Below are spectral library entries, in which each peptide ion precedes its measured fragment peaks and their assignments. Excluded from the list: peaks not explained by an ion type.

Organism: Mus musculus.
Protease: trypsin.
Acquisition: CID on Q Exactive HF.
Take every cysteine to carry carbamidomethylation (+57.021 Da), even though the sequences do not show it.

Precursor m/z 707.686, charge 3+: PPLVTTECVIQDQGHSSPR
359.207 3 y3
407.266 2 b4
446.234 6 y4
506.228 2 y9^2
583.300 3 y5
640.312 14 y6
738.407 7 b7
768.369 11 y7
849.381 3 y15-NH3^2
857.897 6 y15^2
866.378 5 y8-NH3
883.405 15 y8
898.434 10 b8
997.510 8 b9
1011.458 13 y9
1124.556 6 y10
1512.667 6 y13
2121.042 100 p
Reliability: 99%

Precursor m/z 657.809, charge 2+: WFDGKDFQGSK
273.122 1 internal QGS
291.168 6 y3
306.158 7 a2
402.199 2 y4-NH3
416.174 2 internal DGKD
419.224 5 y4
448.221 2 internal FDGK
555.763 2 y10-H2O^2
564.766 9 y10^2
566.296 6 y5
648.796 2 p-H2O^2
681.321 15 y6
732.300 1 b6-NH3
749.323 3 b6
809.411 2 y7
849.416 2 y8-NH3
866.439 14 y8
963.447 2 y9-H2O
981.463 32 y9
1128.525 5 y10
1314.612 100 p
Reliability: 99%